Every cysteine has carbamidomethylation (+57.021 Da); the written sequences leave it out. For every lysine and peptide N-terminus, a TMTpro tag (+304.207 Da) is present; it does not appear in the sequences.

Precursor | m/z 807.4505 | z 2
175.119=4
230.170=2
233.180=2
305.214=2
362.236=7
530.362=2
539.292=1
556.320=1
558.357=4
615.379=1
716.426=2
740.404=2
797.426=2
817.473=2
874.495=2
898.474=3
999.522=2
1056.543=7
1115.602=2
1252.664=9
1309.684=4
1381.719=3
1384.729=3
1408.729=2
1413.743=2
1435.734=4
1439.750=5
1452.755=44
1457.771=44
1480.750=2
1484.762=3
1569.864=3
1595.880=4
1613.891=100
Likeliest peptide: GPVGTTGPSGPAGVR
ID confidence: near certain, 99%
Chemical formula: C63[13C]7H117N19[15N]2O22 | Mass error: +0.4 ppm | Matched intensity: 55% | Neutral mass: 1612.886 Da | Order not shown by the fragments: P2-V3, P8-S9, P11-V14
Peak assignments:
  175.119 y1
  556.320 y6
  740.404 y8
  797.426 y9
  898.474 y10
  999.522 y11
  1056.543 y12
  1252.664 y14
  362.236 b1
  558.357 b3
  615.379 b4
  716.426 b5
  817.473 b6
  874.495 b7
  1115.602 b10
  539.292 y6-NH3
  530.362 a3
  1613.891 parent
  305.214 whole tag

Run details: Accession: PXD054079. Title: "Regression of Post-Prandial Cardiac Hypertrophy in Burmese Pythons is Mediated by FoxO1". The sample comes from Python bivittatus. Sample details: material: heart ventricle tissue; mixed: pooled feeding timepoints (TMT multiplex). Enzyme used for proteolysis: trypsin. MS instrument: Q Exactive HF-X. The software merged each recognised isotope cluster into one peak at charge 1.